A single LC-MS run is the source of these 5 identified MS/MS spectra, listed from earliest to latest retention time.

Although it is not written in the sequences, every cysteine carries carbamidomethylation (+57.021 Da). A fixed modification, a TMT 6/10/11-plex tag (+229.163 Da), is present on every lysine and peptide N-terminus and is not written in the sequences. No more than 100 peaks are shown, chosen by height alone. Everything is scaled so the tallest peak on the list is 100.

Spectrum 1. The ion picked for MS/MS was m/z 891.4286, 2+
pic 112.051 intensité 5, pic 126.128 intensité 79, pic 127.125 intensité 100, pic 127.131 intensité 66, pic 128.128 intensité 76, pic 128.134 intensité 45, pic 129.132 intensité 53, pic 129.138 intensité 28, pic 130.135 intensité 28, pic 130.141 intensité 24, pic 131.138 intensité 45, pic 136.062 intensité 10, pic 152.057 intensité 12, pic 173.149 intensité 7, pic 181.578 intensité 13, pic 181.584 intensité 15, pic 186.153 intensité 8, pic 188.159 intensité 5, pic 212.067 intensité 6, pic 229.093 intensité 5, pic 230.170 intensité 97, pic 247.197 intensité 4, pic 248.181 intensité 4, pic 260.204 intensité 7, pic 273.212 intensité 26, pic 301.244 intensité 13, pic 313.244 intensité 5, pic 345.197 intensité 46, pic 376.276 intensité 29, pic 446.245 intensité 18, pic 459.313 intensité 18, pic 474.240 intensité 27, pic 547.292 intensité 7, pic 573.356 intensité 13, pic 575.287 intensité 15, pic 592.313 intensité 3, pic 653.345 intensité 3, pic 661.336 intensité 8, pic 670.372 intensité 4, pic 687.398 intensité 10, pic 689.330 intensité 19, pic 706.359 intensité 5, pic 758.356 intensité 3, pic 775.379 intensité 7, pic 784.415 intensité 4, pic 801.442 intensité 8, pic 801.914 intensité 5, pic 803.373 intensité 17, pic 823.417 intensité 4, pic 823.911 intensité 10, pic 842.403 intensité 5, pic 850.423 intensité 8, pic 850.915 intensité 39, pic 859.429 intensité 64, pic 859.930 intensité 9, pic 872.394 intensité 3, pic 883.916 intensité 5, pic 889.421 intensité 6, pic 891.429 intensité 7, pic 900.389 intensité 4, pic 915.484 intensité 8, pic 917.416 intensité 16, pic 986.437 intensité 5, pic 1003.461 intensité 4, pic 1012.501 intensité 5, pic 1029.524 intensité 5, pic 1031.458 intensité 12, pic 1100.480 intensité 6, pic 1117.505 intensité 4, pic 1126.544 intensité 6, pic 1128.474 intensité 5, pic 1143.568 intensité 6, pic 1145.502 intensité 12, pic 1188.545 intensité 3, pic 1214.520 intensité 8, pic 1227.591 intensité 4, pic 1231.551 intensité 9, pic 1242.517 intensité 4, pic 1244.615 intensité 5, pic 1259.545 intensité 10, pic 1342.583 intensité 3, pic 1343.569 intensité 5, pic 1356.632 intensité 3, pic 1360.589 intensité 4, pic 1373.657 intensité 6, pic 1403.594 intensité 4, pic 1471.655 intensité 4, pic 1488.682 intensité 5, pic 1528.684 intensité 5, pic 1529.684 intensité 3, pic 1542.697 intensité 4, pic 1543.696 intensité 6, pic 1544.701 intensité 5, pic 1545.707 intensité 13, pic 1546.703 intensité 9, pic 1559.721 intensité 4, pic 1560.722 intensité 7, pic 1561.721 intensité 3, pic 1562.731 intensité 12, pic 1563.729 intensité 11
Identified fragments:
  127.13 reporter ion
  230.17 intact tag
  126.13 reporter ion
  128.13 reporter ion
  127.13 reporter ion
  859.43 precursor-CH4SO++
  129.13 reporter ion
  345.20 b1
  128.13 reporter ion
  131.14 reporter ion
  376.28 y1
  129.14 reporter ion
  130.14 reporter ion
  474.24 b2
  130.14 reporter ion
  689.33 b4
  459.31 y2-CH4SO
  446.25 a2
  803.37 b5
  917.42 b6
  575.29 b3
  573.36 y3-CH4SO
  1145.50 b8
  1031.46 b7
  687.40 y4-CH4SO
  1259.55 b9
  1231.55 a9
  859.93 precursor-CH4SO++ 13C
  915.48 y6-CH4SO
  801.44 y5-CH4SO
  661.34 a4
  891.43 precursor++
  547.29 a3
  775.38 a5
  1143.57 y8-CH4SO
  889.42 a6
  1373.66 y10-CH4SO
  1128.47 b8-NH3
  1029.52 y7-CH4SO
  1244.62 y9-CH4SO
  1242.52 b9-NH3
  1117.51 a8
  1003.46 a7
  900.39 b6-NH3
  1342.58 b10-CH4SO
Shortlist:
  DETNNNNNNM(+15.99)K	0.99
Formula: C64[13C]8H118N20[15N]2O28S

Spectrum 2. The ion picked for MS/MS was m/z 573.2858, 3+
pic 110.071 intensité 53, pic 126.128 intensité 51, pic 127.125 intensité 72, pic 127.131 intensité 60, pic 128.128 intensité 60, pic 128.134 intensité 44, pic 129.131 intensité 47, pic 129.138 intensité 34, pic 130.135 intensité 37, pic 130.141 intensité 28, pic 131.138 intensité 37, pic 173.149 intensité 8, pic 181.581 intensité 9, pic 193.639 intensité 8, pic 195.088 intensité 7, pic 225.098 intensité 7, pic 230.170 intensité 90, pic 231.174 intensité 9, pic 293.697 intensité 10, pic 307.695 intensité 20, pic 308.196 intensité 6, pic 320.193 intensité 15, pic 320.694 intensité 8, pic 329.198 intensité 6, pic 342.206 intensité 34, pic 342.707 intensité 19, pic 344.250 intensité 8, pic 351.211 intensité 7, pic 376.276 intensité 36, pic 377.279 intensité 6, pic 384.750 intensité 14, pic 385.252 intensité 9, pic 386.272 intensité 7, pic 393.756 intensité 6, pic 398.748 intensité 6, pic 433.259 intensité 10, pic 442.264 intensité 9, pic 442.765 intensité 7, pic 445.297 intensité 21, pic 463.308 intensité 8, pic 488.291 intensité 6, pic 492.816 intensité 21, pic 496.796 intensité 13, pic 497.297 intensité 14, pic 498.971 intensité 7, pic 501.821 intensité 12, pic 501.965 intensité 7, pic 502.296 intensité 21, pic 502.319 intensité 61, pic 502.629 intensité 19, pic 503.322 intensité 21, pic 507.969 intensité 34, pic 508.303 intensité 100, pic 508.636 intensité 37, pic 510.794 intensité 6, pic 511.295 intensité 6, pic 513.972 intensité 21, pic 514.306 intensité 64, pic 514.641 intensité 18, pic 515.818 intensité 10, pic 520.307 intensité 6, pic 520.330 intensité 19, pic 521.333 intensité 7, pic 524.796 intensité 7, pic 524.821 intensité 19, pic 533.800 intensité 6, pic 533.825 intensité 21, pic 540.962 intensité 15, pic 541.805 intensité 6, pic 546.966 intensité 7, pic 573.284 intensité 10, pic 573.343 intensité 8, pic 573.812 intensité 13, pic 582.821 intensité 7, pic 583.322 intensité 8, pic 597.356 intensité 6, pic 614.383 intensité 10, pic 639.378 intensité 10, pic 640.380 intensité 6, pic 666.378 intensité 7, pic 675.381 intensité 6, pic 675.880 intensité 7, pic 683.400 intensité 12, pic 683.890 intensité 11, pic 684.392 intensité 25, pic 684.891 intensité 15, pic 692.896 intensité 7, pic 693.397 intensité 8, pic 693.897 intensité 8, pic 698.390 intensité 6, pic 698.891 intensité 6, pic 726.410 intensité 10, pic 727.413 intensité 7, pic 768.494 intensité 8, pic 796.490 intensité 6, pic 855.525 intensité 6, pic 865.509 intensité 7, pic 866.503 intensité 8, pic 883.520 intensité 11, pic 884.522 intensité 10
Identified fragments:
  230.17 intact tag
  127.13 reporter ion
  502.32 y3-H3PO4
  127.13 reporter ion
  128.13 reporter ion
  110.07 imm H
  126.13 reporter ion
  129.13 reporter ion
  128.13 reporter ion
  130.14 reporter ion
  131.14 reporter ion
  376.28 y1
  342.21 b4-H3PO4++
  129.14 reporter ion
  130.14 reporter ion
  503.32 y3-H3PO4 13C
  445.30 y2-H3PO4
  307.70 b3++
  342.71 b4-H3PO4++ 13C
  320.19 y4-H3PO4++
  683.40 b4-H3PO4
  883.52 b6-H3PO4
  726.41 y5-H3PO4
  614.38 b3
  639.38 y4-H3PO4
  884.52 b6-H3PO4 13C
  573.28 precursor+++
  231.17 intact tag 13C
  442.26 b6-H3PO4++
  320.69 y4-H3PO4++ 13C
  193.64 b1++
  442.77 b6-H3PO4++ 13C
  727.41 y5-H3PO4 13C
  386.27 b1
  510.79 b7-H3PO4++
  398.75 b5-H3PO4++
  308.20 b3++ 13C
  511.30 b7-H3PO4++ 13C
  377.28 y1 13C
  796.49 b5-H3PO4
  640.38 y4-H3PO4 13C
  597.36 b3-NH3
Shortlist:
  RVES(+79.97)ISHGS(+79.97)K	0.99
Formula: C61[13C]8H120N18[15N]2O26P2

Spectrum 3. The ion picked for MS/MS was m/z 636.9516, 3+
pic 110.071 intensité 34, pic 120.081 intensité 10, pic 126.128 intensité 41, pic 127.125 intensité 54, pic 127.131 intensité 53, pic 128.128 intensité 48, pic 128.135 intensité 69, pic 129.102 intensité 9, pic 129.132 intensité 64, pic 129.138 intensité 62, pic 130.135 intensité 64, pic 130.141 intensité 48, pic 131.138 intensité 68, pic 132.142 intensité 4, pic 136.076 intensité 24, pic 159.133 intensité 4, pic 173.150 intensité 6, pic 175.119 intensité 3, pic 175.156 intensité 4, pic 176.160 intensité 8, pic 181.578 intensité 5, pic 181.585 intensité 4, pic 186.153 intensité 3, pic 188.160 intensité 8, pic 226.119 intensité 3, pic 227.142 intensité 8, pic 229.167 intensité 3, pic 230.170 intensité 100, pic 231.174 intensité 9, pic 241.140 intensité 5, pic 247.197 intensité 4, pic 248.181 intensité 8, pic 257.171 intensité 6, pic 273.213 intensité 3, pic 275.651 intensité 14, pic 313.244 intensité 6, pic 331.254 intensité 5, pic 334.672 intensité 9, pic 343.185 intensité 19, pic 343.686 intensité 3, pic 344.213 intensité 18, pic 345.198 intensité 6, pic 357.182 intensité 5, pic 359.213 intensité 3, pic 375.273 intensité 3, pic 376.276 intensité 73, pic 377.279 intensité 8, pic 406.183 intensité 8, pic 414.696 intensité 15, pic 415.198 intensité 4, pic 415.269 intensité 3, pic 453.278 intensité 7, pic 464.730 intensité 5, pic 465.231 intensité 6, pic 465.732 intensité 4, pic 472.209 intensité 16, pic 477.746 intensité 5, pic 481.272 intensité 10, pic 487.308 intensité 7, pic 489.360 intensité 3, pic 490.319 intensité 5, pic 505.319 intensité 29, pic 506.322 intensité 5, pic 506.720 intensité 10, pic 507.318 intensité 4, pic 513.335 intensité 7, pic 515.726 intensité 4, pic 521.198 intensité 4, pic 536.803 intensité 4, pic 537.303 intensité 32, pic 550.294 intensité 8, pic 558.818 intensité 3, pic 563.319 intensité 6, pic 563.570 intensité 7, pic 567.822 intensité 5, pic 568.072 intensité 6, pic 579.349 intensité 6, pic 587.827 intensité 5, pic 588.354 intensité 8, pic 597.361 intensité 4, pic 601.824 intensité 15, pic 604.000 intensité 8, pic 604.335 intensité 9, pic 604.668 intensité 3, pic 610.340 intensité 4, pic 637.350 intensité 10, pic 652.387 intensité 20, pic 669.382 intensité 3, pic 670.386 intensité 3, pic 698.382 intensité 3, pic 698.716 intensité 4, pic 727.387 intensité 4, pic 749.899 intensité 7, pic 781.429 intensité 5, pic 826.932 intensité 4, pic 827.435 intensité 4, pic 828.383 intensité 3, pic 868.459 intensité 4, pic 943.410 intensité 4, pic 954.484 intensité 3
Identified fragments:
  230.17 intact tag
  376.28 y1
  128.14 reporter ion
  131.14 reporter ion
  129.13 reporter ion
  130.14 reporter ion
  129.14 reporter ion
  127.13 reporter ion
  127.13 reporter ion
  130.14 reporter ion
  128.13 reporter ion
  126.13 reporter ion
  110.07 imm H
  505.32 y2
  136.08 imm Y
  652.39 y3
  344.21 b1
  472.21 b6-H3PO4++
  414.70 b5-H3PO4++
  275.65 b3-H3PO4++
  481.27 b2
  120.08 imm F
  231.17 intact tag 13C
  550.29 b3-H3PO4
  377.28 y1 13C
  453.28 a2
  487.31 y2-H2O
  357.18 b4-H3PO4++
  506.32 y2 13C
  241.14 b2++
  781.43 y4
  521.20 b6++
  943.41 b6-H3PO4
  515.73 b7-H3PO4++
  415.20 b5-H3PO4++ 13C
  868.46 y5
  132.14 reporter ion 13C
  828.38 b5-H3PO4
Shortlist:
  NHS(+79.97)YDDSEFEK	0.99
Formula: C74[13C]8H120N17[15N]2O31P

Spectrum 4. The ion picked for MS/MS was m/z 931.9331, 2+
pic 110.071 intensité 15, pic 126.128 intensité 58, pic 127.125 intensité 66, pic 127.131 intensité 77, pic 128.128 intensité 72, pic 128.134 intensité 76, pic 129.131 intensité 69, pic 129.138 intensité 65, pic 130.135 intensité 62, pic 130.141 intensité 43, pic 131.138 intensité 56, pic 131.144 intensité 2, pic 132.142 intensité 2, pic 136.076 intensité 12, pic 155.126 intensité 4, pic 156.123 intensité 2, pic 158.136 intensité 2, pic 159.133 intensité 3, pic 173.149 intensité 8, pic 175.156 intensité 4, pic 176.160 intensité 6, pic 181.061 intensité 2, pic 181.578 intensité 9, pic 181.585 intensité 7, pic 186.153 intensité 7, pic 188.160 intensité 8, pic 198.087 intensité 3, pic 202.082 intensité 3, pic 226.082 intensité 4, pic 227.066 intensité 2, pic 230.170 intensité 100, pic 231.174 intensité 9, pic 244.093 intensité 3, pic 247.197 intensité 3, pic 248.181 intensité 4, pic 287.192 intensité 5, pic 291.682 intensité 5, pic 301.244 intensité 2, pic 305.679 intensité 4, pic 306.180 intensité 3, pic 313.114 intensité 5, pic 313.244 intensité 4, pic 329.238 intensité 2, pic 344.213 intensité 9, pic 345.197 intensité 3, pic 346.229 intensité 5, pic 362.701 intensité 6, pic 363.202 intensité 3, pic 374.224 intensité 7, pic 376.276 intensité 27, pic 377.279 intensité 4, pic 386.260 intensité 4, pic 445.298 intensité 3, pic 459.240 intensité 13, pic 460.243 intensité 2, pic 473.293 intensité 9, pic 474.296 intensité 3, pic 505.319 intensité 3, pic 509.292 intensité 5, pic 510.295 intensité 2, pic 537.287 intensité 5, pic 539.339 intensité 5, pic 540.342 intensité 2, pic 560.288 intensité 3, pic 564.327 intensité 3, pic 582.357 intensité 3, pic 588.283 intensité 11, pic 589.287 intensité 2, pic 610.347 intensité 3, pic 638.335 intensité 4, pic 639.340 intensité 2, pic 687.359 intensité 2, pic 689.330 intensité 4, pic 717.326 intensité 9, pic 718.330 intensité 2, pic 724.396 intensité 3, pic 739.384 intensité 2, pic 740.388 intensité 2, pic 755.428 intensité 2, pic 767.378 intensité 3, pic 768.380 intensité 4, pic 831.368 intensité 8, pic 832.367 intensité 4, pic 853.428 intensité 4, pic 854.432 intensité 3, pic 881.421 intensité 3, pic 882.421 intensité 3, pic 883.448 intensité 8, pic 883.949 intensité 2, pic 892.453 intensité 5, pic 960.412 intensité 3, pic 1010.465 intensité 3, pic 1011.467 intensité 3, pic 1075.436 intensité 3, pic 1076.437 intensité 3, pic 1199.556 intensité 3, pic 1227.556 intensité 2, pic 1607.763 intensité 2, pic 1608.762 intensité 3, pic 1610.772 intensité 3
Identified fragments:
  230.17 intact tag
  127.13 reporter ion
  128.13 reporter ion
  128.13 reporter ion
  129.13 reporter ion
  127.13 reporter ion
  129.14 reporter ion
  130.14 reporter ion
  126.13 reporter ion
  131.14 reporter ion
  130.14 reporter ion
  376.28 y1
  136.08 imm Y
  231.17 intact tag 13C
  374.22 b2
  287.19 b1
  509.29 a3
  346.23 a2
  539.34 y2
  537.29 b3
  377.28 y1 13C
  853.43 a6
  638.34 b4
  767.38 b5
  881.42 b6
  854.43 a6 13C
  882.42 b6 13C
  1011.47 b7 13C
  1010.47 b7
  510.30 a3 13C
  639.34 b4 13C
  755.43 y4-H3PO4
  540.34 y2 13C
  739.38 a5
  132.14 reporter ion 13C
  131.14 reporter ion
Shortlist:
  GSYTENES(+79.97)FYK	0.99
Formula: C75[13C]8H122N15[15N]2O29P

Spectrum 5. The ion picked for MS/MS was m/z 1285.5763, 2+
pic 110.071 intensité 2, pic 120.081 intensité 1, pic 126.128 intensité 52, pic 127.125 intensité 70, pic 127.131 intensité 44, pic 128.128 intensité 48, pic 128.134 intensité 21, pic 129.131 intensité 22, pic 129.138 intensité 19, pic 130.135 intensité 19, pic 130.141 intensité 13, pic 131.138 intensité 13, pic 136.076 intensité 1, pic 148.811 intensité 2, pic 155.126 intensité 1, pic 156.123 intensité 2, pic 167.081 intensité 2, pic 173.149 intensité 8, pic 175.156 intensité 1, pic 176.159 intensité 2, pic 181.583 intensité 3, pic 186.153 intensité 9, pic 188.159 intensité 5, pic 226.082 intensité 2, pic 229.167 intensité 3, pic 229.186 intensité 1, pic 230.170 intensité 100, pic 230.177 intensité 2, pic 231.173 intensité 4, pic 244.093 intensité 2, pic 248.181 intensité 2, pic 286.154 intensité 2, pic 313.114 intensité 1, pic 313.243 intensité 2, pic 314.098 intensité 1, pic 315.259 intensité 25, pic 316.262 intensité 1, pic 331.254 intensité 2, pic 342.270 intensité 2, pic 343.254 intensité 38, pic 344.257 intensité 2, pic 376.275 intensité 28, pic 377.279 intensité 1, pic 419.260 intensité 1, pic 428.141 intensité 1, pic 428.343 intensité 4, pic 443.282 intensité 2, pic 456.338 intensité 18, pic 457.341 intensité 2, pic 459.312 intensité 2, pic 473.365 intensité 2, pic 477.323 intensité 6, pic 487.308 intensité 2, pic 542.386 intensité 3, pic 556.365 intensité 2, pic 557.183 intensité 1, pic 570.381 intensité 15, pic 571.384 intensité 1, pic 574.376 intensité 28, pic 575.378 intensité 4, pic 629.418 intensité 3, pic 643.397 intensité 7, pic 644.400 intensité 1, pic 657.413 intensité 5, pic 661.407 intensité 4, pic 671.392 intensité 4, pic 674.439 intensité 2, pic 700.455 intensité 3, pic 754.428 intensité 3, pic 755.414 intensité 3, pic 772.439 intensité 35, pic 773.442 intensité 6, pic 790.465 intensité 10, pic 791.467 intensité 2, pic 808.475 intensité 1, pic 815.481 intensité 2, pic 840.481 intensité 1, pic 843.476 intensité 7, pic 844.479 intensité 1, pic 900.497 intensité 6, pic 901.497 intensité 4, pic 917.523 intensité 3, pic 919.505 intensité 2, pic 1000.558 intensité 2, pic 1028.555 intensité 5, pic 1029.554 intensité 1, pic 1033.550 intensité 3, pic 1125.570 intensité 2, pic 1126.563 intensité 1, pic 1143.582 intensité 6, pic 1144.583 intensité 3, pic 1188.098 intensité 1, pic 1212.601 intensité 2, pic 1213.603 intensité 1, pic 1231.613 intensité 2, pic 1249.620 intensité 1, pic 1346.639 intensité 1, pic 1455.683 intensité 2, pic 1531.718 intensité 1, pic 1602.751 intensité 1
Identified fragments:
  230.17 intact tag
  127.13 reporter ion
  126.13 reporter ion
  128.13 reporter ion
  127.13 reporter ion
  343.25 b1
  772.44 b5
  376.28 y1
  574.38 y3
  315.26 a1
  129.13 reporter ion
  128.13 reporter ion
  129.14 reporter ion
  130.14 reporter ion
  456.34 b2
  570.38 b3
  131.14 reporter ion
  130.14 reporter ion
  790.47 y5-H3PO4
  843.48 b6
  643.40 y4-H3PO4
  1143.58 b9
  477.32 y2
  900.50 b7
  773.44 b5 13C
  1028.56 b8
  657.41 b4
  901.50 b7 13C
  428.34 a2
  231.17 intact tag 13C
  575.38 y3 13C
  629.42 a4
  1033.55 y7-H3PO4
  542.39 a3
  754.43 b5-H2O
  1144.58 b9 13C
  755.41 b5-NH3
  919.51 y6-H3PO4
  1000.56 a8
  344.26 b1 13C
  459.31 y2-H2O
  556.37 y3-H2O
  815.48 a6
  244.09 QD internal
  457.34 b2 13C
  1125.57 b9-H2O
  1212.60 b10-H3PO4
  791.47 y5-H3PO4 13C
  1455.68 b12-H3PO4
  571.38 b3 13C
  1029.55 b8 13C
  377.28 y1 13C
  644.40 y4-H3PO4 13C
  1213.60 b10-H3PO4 13C
  120.08 imm F
  844.48 b6 13C
  316.26 a1 13C
Shortlist:
  LLNSDAGQDS(+79.97)ENEFS(+79.97)PTK	0.99
Formula: C97[13C]8H168N24[15N]2O44P2

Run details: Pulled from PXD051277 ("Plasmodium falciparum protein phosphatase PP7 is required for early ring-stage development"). The sample analysed here came from Plasmodium falciparum 3D7. Experimental condition: strain: 3D7 DiCre PP7-HA:loxP; material: schizonts (saponin-lysed parasite pellet); medium: RPMI 1640 with Albumax II in human erythrocytes; extract: SMOAC phosphopeptide enrichment, basic reversed-phase fractionation; tmt channels: vehicle (DMSO) vs rapamycin-induced PP7 disruption, 5 each; fraction: fraction 4. The digestion used trypsin. Which instrument and fragmentation? Orbitrap Eclipse and HCD.